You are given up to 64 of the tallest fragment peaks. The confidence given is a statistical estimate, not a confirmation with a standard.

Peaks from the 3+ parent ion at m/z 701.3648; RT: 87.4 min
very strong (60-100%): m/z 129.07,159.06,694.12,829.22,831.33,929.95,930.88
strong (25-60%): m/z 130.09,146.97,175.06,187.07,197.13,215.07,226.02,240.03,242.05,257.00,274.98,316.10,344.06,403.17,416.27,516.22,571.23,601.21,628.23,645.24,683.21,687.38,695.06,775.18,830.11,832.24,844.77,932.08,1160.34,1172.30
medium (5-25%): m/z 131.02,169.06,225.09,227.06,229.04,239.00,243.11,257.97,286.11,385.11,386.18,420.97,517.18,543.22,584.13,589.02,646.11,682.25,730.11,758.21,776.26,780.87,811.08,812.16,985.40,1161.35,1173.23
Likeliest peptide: KAENTGVELDDVWELQKK (99%)
PTMs: none | Monoisotopic mass: 2101.0691 Da | Precursor error: +1.6 ppm | Bonds covered: 10 of 17 | Species: Homo sapiens | Order taken from the database: K1-G6, V7-E8
Fragment assignments: 146.97: y1, 274.98: y2, 403.17: y3, 516.22: y4, 645.24: y5, 831.33: y6, 416.27: y6++, 1160.34: y9, 601.21: b6, 829.22: b8, 1172.30: b11, 129.07: y1-H2O, 257.00: y2-H2O, 385.11: y3-H2O, 584.13: b6-NH3, 682.25: b7-H2O, 683.21: b7-NH3, 628.23: y5-NH3 or y10-H2O++, 159.06: imm(W), 517.18: y4 iso1, 646.11: y5 iso1, 830.11: b8 iso1, 832.24: y6 iso1, 1161.35: y9 iso1, 1173.23: b11 iso1

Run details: The sample was prepared from Homo sapiens. Sample details: run type: fraction series; material: subcutaneous adipose tissue; fraction: gel slice 1. Digestion was done with trypsin. The measurements were made on Orbitrap Fusion Lumos. Fragments were measured at unit resolution, so match them within 0.5 m/z.